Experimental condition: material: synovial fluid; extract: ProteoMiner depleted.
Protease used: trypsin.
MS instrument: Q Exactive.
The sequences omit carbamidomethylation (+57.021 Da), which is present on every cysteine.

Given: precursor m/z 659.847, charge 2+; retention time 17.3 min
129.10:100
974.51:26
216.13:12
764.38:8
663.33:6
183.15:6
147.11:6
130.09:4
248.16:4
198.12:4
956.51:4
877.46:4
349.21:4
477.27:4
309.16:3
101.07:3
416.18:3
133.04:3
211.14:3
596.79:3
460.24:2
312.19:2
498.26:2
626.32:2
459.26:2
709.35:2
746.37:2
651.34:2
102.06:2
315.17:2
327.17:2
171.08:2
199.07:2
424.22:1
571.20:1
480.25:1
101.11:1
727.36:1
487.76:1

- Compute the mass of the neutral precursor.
  In daltons, 1317.679, from (m/z − 1.00728) × 2.

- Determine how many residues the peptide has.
  The peptide has 12 residues.

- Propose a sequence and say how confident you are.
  {"ESKPLTGEQTTK": 0.99}

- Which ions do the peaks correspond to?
  101.07  Q immonium
101.11  K immonium
102.06  a1
129.10  y1-H2O
130.09  y1-NH3
147.11  y1
199.07  b2-H2O
248.16  y2
312.19  internal PLT
327.17  b3-H2O
349.21  y3
416.18  internal TGEQ
424.22  b4-H2O
459.26  y4-H2O
460.24  y4-NH3
477.27  y4
487.76  y9++
498.26  internal PLTGE
626.32  internal PLTGEQ
663.33  y6
746.37  y7-H2O
764.38  y7
877.46  y8
956.51  y9-H2O
974.51  y9